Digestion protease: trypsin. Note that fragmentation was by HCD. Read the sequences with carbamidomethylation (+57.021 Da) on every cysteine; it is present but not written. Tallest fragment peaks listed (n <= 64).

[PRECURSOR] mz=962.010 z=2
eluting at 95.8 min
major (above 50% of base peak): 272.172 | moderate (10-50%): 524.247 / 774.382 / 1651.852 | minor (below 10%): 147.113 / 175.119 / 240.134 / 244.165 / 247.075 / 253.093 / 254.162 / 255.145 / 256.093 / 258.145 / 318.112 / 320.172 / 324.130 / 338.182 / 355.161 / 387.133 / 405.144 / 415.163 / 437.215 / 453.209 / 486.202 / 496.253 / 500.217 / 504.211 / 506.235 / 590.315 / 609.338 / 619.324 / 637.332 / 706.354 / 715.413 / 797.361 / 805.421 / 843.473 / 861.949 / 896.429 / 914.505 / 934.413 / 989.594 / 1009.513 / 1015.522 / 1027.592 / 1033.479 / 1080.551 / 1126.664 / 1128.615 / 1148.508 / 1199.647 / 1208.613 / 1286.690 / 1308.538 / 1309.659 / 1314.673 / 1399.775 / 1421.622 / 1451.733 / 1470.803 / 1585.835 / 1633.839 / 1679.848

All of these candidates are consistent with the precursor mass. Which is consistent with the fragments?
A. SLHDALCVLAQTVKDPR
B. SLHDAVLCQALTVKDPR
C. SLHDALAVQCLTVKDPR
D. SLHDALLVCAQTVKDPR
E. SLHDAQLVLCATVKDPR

Final answer: A, SLHDALCVLAQTVKDPR.

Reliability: 99%
Fragment assignments:
272.172: y2
1651.852: b15
524.247: b5
175.119: y1
453.209: b4
1286.690: y11
637.332: b6
253.093: int(HD)
338.182: b3
896.429: b8
914.505: y8
1027.592: y9
797.361: b7
1009.513: b9
1399.775: y12
320.172: b3-H2O
1585.835: y14
1470.803: y13
255.145: y2-NH3
1080.551: b10
1126.664: y10
324.130: int(HDA)
1208.613: b11
1633.839: b15-H2O
861.949: y15²⁺
843.473: y7
254.162: y2-H2O
437.215: int(LHDA)
496.253: b9-H2O²⁺
1309.659: b12
506.235: b5-H2O
609.338: a6
715.413: y6
619.324: b6-H2O
Likely co-fragmented peptide: MDASVICDVCPCELQK, 2+, precursor 962.92. Ions: y1 147.113, b2 247.075, b3 318.112, b4 405.144, b5 504.211, y6 774.382, y7 934.413, y8 1033.479, y9 1148.508, y10 1308.538, y11 1421.622